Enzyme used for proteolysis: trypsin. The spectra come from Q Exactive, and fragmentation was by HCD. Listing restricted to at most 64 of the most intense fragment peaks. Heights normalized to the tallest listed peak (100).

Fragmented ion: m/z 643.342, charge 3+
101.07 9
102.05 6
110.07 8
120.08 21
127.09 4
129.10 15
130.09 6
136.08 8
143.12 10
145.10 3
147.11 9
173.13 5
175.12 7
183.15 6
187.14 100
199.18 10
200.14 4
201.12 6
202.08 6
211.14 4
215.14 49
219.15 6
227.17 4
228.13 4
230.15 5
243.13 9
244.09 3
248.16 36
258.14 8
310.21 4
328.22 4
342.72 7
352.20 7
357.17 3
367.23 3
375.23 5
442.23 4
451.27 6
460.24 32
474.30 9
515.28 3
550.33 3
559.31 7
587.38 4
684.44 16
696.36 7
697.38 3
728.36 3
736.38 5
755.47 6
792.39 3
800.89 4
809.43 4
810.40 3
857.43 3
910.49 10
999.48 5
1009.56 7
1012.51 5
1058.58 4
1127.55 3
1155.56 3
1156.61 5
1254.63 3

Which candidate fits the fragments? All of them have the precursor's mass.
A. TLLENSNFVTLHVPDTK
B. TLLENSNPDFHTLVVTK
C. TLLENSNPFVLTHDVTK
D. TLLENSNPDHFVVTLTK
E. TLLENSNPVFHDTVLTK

Result: A, TLLENSNFVTLHVPDTK.

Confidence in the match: 99%
Peak identities:
mz,ion
102.05,imm E
110.07,imm H
120.08,imm F
129.10,y1-H2O+
130.09,y1-NH3+
147.11,y1+
173.13,internal VT-CO
187.14,a2+
199.18,internal LL-CO
201.12,internal VT
202.08,internal NS
215.14,b2+
227.17,internal LL
230.15,y2-H2O+
243.13,internal LE
244.09,internal EN
248.16,y2+
310.21,b3-H2O+
328.22,b3+
352.20,internal TLH
357.17,internal LEN
442.23,y4-H2O+
451.27,internal VTLH
460.24,y4+
559.31,y5+
696.36,y6+
736.38,y13++
792.39,y14-NH3++
800.89,y14++
910.49,y8+
1009.56,y9+